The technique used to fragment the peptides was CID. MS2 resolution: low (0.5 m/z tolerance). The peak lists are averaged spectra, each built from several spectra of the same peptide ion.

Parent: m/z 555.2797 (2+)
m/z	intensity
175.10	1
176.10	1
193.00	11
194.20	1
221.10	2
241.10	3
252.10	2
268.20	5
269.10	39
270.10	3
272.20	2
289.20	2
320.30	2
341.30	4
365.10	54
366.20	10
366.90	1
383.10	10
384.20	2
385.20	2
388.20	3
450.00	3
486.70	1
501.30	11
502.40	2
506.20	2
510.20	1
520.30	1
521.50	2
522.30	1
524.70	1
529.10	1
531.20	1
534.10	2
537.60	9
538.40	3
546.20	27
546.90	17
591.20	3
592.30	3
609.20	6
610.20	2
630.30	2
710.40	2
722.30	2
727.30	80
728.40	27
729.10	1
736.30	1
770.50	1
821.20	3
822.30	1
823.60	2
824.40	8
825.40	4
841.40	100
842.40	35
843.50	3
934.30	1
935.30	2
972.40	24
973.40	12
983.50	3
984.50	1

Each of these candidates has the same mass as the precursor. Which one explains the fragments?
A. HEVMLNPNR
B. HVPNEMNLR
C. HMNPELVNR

It is C, HMNPELVNR. Tally of matched b and y ions: 9 for A, 7 for B and 16 for C.

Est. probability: 99%
Assigned peaks:
* 841.40 = y7
* 727.30 = y6
* 365.10 = b3-H2O
* 269.10 = b2
* 842.40 = y7 iso1
* 546.20 = parent-H2O²⁺
* 728.40 = y6 iso1
* 972.40 = y8
* 973.40 = y8 iso1
* 501.30 = y4
* 383.10 = b3
* 366.20 = b3-H2O iso1
* 824.40 = y7-NH3
* 609.20 = b5
* 825.40 = y7-NH3 iso1
* 241.10 = a2
* 388.20 = y3
* 592.30 = b5-NH3
* 591.20 = b5-H2O
* 630.30 = y5
* 272.20 = y2-NH3
* 502.40 = y4 iso1
* 935.30 = b8
* 722.30 = b6
* 384.20 = b3 iso1
* 610.20 = b5 iso1
* 175.10 = y1